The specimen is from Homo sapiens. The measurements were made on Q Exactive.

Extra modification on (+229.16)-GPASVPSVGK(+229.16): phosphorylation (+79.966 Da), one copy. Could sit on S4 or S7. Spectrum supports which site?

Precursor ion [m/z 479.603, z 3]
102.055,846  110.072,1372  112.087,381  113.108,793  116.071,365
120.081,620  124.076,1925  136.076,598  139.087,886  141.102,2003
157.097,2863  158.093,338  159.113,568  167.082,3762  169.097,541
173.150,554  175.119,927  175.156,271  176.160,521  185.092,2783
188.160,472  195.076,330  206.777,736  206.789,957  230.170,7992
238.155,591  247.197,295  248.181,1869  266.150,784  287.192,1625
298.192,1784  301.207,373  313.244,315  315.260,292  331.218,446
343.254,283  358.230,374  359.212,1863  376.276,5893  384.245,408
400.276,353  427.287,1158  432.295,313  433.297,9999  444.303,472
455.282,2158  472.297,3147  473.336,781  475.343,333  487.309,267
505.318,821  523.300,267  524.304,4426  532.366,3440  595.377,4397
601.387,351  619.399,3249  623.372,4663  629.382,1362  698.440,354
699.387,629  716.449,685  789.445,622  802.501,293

Agreement with y4+ at 619.399 and y5+ at 716.449 is found for S4 but not for S7. Assigned site S4: (+229.16)-GPAS(+79.97)VPSVGK(+229.16).

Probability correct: 99%
Interpreted peaks: 376.276 (y1+); 433.297 (y2+); 532.366 (y3+); 619.399 (y4+); 716.449 (y5+); 287.192 (b1+); 384.245 (b2+); 455.282 (b3+); 601.387 (y4-H2O+); 698.440 (y5-H2O+); 524.304 (b4-H3PO4+); 623.372 (b5-H3PO4+); 427.287 (a3+); 141.102 (int. PA-CO); 157.097 (int. VG); 167.082 (int. PS-H2O); 169.097 (int. PA); 185.092 (int. PS); 230.170 (whole tag)